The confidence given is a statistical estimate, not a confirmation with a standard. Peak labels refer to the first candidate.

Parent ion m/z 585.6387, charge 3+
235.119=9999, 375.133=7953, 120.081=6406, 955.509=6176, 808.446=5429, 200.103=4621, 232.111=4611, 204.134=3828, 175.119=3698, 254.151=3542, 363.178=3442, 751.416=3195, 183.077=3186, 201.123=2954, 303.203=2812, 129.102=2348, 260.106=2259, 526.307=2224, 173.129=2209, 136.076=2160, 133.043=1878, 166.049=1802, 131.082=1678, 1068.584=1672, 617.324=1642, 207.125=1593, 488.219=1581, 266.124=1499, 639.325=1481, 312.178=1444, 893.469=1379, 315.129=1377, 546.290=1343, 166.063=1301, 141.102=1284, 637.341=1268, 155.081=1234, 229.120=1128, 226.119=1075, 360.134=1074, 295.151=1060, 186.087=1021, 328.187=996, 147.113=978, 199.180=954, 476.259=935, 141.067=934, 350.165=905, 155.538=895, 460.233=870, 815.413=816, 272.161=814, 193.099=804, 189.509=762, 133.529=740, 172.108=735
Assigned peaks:
y1 +R 175.119
y2 +H 312.178
y4 +TL 526.307
y6 +PQ 751.416
y7 +G 808.446
y8 +F 955.509
y9 +I 1068.584
b2 +AQ 200.103
b3 +C[+57.0215] 360.134
y2-17 295.151
y5-17 637.341
b2-17 183.077
a2 172.108
int. VDI 328.187
int. C[+57.0215]VD 375.133
int. C[+57.0215]VDI 488.219
F immonium 120.081
C(cam) immonium 133.043
Candidate: AQC[+57.0215]VDIIFGPQTLHR (prob. 99%)
Chemical formula: C77H123N23O22S; Theoretical neutral mass: 1753.8934 Da; Precursor mass error: +0.5 ppm; Backbone bonds with an ion: 9 of 14; Species: Proteus mirabilis; Precursor neutral mass: 1753.894 Da
Looks chimeric with: ASLIPHQLYIANEVGK (3+, m/z 584.99): y1 147.113, y2 204.134, b3 272.161, y3 303.203, y5 546.290, y6 617.324, y8 893.469

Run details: Species in the dataset: Candida albicans and Proteus mirabilis HI4320. Sample conditions: strain: HI4320; medium: KBM cell culture medium; treatment: none (unconditioned medium); time: 5 h. Proteins were cut into peptides with trypsin. The experiment used Q Exactive HF as its mass spectrometer.